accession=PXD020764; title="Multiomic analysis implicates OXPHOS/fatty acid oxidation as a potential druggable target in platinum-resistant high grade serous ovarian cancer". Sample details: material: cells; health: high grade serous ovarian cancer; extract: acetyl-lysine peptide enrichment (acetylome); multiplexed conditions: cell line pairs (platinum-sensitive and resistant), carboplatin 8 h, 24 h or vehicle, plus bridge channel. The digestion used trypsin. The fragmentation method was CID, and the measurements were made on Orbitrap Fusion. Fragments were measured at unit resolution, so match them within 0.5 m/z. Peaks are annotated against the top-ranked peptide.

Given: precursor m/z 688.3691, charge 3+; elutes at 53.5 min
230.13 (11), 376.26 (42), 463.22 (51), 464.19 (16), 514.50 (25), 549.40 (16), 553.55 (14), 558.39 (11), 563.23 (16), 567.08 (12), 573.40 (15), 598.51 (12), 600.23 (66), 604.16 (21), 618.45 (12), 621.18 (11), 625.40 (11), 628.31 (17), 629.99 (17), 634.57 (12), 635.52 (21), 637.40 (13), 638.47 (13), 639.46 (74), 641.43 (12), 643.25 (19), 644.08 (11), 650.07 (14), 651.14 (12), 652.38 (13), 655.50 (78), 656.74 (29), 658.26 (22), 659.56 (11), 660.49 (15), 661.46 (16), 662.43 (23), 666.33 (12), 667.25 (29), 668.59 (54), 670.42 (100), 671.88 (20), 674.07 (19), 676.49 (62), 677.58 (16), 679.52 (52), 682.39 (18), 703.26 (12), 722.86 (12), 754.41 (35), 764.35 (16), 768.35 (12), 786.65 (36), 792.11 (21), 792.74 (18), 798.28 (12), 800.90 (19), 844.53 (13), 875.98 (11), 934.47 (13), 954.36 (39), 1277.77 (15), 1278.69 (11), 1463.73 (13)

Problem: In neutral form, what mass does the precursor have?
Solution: That works out to 2062.085 Da: (m/z − 1.00728) × 3.

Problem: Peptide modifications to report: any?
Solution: The answer is yes: a TMT 6/10/11-plex tag on the N-terminus, acetylation on K5 and a TMT 6/10/11-plex tag on K13.

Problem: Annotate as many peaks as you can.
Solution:
376.26  y(1)
463.22  y(2)
464.19  y(2) iso1
600.23  y(3)
604.16  b(8)^2+
635.52  b(3)
639.46  b(9)^2+
682.39  prec-H2O^3+
764.35  b(4)
768.35  y(4)-H2O
786.65  y(4)
792.11  b(11)-H2O^2+
800.90  b(11)^2+
844.53  b(12)^2+
934.47  b(5)
1277.77  b(9)
1278.69  b(9) iso1
1463.73  b(10)

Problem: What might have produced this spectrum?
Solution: (tmt)-LYEEK(ac)TGNAWHSK(tmt)
Estimated probability: 0.99

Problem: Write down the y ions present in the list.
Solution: y1, y2, y3 and y4.

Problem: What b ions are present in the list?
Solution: b3, b4, b5, b8, b9, b10, b11 and b12.